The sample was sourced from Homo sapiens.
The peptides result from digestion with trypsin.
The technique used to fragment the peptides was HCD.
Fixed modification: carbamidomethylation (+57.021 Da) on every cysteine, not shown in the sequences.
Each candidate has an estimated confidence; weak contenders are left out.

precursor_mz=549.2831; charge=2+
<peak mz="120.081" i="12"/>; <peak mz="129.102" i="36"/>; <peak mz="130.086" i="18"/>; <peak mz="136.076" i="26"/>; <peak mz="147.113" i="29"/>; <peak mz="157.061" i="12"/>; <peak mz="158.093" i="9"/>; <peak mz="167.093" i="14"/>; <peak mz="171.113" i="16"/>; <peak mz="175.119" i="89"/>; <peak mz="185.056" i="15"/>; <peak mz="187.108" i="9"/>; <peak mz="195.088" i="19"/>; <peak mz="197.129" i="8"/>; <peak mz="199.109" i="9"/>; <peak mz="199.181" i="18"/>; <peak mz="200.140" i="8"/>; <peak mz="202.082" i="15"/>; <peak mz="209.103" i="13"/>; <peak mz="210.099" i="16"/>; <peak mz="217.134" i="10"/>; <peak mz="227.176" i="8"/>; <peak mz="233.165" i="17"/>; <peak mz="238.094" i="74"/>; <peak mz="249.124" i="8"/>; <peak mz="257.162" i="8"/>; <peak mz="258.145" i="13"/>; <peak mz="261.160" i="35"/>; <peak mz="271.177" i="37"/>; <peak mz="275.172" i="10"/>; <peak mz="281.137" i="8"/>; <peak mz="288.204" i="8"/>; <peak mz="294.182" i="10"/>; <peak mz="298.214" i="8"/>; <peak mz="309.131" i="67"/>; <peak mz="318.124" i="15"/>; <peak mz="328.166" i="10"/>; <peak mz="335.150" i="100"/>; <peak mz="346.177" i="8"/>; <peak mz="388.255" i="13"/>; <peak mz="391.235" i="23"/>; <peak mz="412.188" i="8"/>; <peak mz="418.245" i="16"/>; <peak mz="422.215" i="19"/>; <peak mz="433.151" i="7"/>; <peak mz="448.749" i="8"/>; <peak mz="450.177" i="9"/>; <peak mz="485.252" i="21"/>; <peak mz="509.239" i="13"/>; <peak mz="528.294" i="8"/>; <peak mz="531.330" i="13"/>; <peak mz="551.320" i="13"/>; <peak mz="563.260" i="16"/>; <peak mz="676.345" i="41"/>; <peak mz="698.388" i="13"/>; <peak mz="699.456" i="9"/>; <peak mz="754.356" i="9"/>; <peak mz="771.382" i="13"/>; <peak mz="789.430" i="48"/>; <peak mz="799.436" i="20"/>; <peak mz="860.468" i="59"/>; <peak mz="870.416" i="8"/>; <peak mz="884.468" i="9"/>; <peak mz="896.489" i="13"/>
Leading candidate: (carb)-GHALLIDCR, highly likely
Chemical formula: C45H76N16O14S
Calculated monoisotopic mass: 1096.5448 Da
Explained intensity: 49%
Bond coverage: 7 of 8
Taxon: Homo sapiens
Residues whose order the peaks leave open: G1-H2
Ions assigned:
<peak mz="120.081" i="12"/> [?]; <peak mz="129.102" i="36"/> [?]; <peak mz="130.086" i="18"/> [?]; <peak mz="136.076" i="26"/> [?]; <peak mz="147.113" i="29"/> [?]; <peak mz="157.061" i="12"/> [?]; <peak mz="158.093" i="9"/> [y1-NH3]; <peak mz="167.093" i="14"/> [?]; <peak mz="171.113" i="16"/> [?]; <peak mz="175.119" i="89"/> [y1]; <peak mz="185.056" i="15"/> [?]; <peak mz="187.108" i="9"/> [?]; <peak mz="195.088" i="19"/> [?]; <peak mz="197.129" i="8"/> [?]; <peak mz="199.109" i="9"/> [?]; <peak mz="199.181" i="18"/> [internal LL-CO]; <peak mz="200.140" i="8"/> [?]; <peak mz="202.082" i="15"/> [?]; <peak mz="209.103" i="13"/> [internal HA]; <peak mz="210.099" i="16"/> [a2]; <peak mz="217.134" i="10"/> [?]; <peak mz="227.176" i="8"/> [internal LL]; <peak mz="233.165" i="17"/> [?]; <peak mz="238.094" i="74"/> [b2]; <peak mz="249.124" i="8"/> [?]; <peak mz="257.162" i="8"/> [?]; <peak mz="258.145" i="13"/> [?]; <peak mz="261.160" i="35"/> [?]; <peak mz="271.177" i="37"/> [?]; <peak mz="275.172" i="10"/> [?]; <peak mz="281.137" i="8"/> [a3]; <peak mz="288.204" i="8"/> [?]; <peak mz="294.182" i="10"/> [?]; <peak mz="298.214" i="8"/> [internal ALL]; <peak mz="309.131" i="67"/> [b3]; <peak mz="318.124" i="15"/> [y2-NH3]; <peak mz="328.166" i="10"/> [?]; <peak mz="335.150" i="100"/> [y2]; <peak mz="346.177" i="8"/> [?]; <peak mz="388.255" i="13"/> [?]; <peak mz="391.235" i="23"/> [?]; <peak mz="412.188" i="8"/> [?]; <peak mz="418.245" i="16"/> [?]; <peak mz="422.215" i="19"/> [b4]; <peak mz="433.151" i="7"/> [y3-NH3]; <peak mz="448.749" i="8"/> [?]; <peak mz="450.177" i="9"/> [y3]; <peak mz="485.252" i="21"/> [?]; <peak mz="509.239" i="13"/> [?]; <peak mz="528.294" i="8"/> [?]; <peak mz="531.330" i="13"/> [?]; <peak mz="551.320" i="13"/> [?]; <peak mz="563.260" i="16"/> [y4]; <peak mz="676.345" i="41"/> [y5]; <peak mz="698.388" i="13"/> [?]; <peak mz="699.456" i="9"/> [?]; <peak mz="754.356" i="9"/> [?]; <peak mz="771.382" i="13"/> [?]; <peak mz="789.430" i="48"/> [y6]; <peak mz="799.436" i="20"/> [?]; <peak mz="860.468" i="59"/> [y7]; <peak mz="870.416" i="8"/> [?]; <peak mz="884.468" i="9"/> [?]; <peak mz="896.489" i="13"/> [?]